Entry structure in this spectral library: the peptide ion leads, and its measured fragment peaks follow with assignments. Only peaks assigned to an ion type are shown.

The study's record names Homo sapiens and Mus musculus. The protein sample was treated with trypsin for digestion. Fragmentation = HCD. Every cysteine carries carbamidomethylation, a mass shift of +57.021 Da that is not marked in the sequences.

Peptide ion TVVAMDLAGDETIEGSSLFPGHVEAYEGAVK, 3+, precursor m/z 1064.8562
104.053 7 imm(M)
120.081 13 imm(F)
129.103 13 y_1-H2O
136.076 24 imm(Y)
143.118 10 int VA-CO
147.113 16 y_1
171.113 16 int VA
173.129 74 a_2
183.113 6 b_2-H2O
201.124 100 b_2
228.135 10 int GAV
246.182 8 y_2
300.192 50 b_3
318.112 15 int AMD
353.220 8 b_4-H2O
371.230 37 b_4
374.243 16 y_4
417.182 19 int VAMD
484.256 7 b_5-H2O
617.297 15 b_6
628.815 16 y_12²⁺
666.337 7 y_6
702.354 7 y_13²⁺
712.368 12 b_7-H2O
866.418 16 y_8
874.437 8 y_17²⁺
938.952 8 y_18²⁺
965.490 10 y_9
1046.012 7 y_20²⁺
1046.517 12 y_20²⁺+i
1102.532 9 y_10
1110.539 15 y_21²⁺
1196.574 24 y_23²⁺
1232.095 16 y_24²⁺
1256.626 69 y_12
1288.607 7 y_25²⁺
1346.144 7 y_26²⁺
1403.680 22 y_13
1411.638 6 y_27²⁺
1747.858 10 y_17
1876.903 7 y_18
Probability: 99%

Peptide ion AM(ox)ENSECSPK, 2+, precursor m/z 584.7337
102.055 21 imm(E)
129.103 34 y_1-H2O
130.087 14 y_1-NH3
147.113 18 y_1
155.082 54 b_2-CH4SO
219.079 64 b_2
244.165 58 y_2
284.124 15 b_3-CH4SO
331.198 20 y_3
491.228 21 y_4
549.217 16 y_9²⁺
552.731 31 prec-CH4SO²⁺
620.271 14 y_5
707.302 33 y_6
821.344 38 y_7
932.369 18 y_8-H2O
933.352 16 y_8-NH3
950.385 100 y_8
Probability: 99%

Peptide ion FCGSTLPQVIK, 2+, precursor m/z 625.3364
101.072 13 imm(Q)
120.081 100 imm(F)
129.103 29 y_1-H2O
130.087 13 y_1-NH3
133.043 7 imm(C(cam))
147.113 27 y_1
260.198 7 y_2
280.112 9 a_2
308.107 16 b_2
325.187 17 int PQV
359.267 5 y_3
438.272 7 int LPQV
584.378 36 y_5
697.458 5 y_6
798.512 5 y_7
885.541 7 y_8
942.565 37 y_9
1102.584 5 y_10
Probability: 99%

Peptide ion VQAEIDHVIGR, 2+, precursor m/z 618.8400
101.071 41 imm(Q)
102.056 18 imm(E)
175.122 70 y_1
211.107 16 b_2-NH3
228.135 91 b_2
232.139 16 y_2
282.144 18 b_3-NH3
299.172 37 b_3
345.226 18 y_3
560.298 20 y_10-H2O²⁺
560.793 33 y_10-NH3²⁺
581.351 40 y_5
696.375 21 y_6
809.461 27 y_7
938.503 23 y_8
991.513 56 y_9-H2O
992.502 26 y_9-NH3
1009.548 100 y_9
Probability: 99%

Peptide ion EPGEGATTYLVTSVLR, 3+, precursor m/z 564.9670
102.056 4 a_1
136.076 100 imm(Y)
159.076 6 int GE-CO
159.113 5 int SV-CO
173.092 8 int AT
173.129 13 int VT-CO
175.119 23 y_1
183.113 9 int VT-H2O
185.165 15 int LV-CO
187.072 10 int GE
187.108 9 int SV
189.087 4 int TS
201.124 30 int VT
209.093 9 b_2-H2O
213.159 10 int LV
237.123 9 int TY-CO
244.091 9 int GEG
265.118 3 int TY
270.145 5 int VTS-H2O
271.177 7 y_2-NH3
288.156 3 int VTS
288.204 9 y_2
385.255 4 y_7-H2O²⁺
387.272 11 y_3
452.177 10 b_5-H2O
474.304 32 y_4
513.229 3 int PGEGAT
523.212 11 b_6-H2O
575.352 94 y_5
674.420 55 y_6
725.308 11 b_8-H2O
743.320 11 b_8
787.503 20 y_7
888.378 8 b_9-H2O
906.385 18 b_9
950.573 5 y_8
1019.463 7 b_10
Probability: 99%

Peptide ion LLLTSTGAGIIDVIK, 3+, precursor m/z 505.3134
129.103 40 y_1-H2O
130.087 24 y_1-NH3
147.113 58 y_1
186.087 5 int GAG
199.181 89 a_2
227.176 65 b_2
246.109 6 int STG
260.197 33 y_2
284.197 9 int GII
310.211 8 int LLT-H2O
328.187 35 int IDV
328.224 7 int LLT
340.261 7 b_3
342.202 6 int IID
359.266 18 y_3
399.226 8 int GIID
474.297 38 y_4
587.377 100 y_5
668.404 6 b_7-H2O
700.457 12 y_6
757.482 52 y_7
828.524 8 y_8
885.539 16 y_9
1073.617 8 y_11
Probability: 99%